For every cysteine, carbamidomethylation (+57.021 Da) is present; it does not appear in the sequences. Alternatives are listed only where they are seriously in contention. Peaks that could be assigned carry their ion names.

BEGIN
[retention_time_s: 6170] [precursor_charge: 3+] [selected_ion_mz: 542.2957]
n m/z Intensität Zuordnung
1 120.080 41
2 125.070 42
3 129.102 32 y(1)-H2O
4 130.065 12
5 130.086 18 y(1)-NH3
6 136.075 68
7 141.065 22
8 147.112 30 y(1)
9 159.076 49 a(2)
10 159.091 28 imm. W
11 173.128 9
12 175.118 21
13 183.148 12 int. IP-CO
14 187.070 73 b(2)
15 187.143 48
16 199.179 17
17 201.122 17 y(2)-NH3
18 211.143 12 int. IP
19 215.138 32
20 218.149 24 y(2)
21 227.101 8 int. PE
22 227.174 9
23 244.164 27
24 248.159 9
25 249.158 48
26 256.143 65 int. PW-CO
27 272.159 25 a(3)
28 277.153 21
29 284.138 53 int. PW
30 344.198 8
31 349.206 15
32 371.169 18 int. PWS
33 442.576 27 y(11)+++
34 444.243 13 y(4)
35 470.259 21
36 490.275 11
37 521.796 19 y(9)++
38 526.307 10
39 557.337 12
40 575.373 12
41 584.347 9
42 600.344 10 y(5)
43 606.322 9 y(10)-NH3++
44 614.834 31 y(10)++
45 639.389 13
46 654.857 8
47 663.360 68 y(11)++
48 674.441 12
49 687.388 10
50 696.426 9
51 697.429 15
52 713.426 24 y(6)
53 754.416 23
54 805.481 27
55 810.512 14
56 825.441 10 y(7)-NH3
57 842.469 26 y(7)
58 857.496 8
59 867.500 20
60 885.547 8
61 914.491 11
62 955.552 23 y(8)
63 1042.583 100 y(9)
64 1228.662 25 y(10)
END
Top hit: GEIPWSLELRPEAK
Est. probability: 99%
Share of listed intensity explained: 55%
Backbone bonds with an ion: 11 of 13
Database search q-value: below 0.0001
Residues whose order the peaks leave open: G1-E2, P11-E12
Probably mixed in: LYMVLITTK (2+), giving y(2) 248.16, b(2) 277.15, y(3) 349.21, y(5) 575.37, y(6) 674.44, y(7) 805.48

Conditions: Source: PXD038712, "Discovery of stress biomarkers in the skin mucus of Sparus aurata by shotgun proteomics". The sample was obtained from Sparus aurata. Proteolytic enzyme: trypsin. Mass spectrometer used: Q Exactive.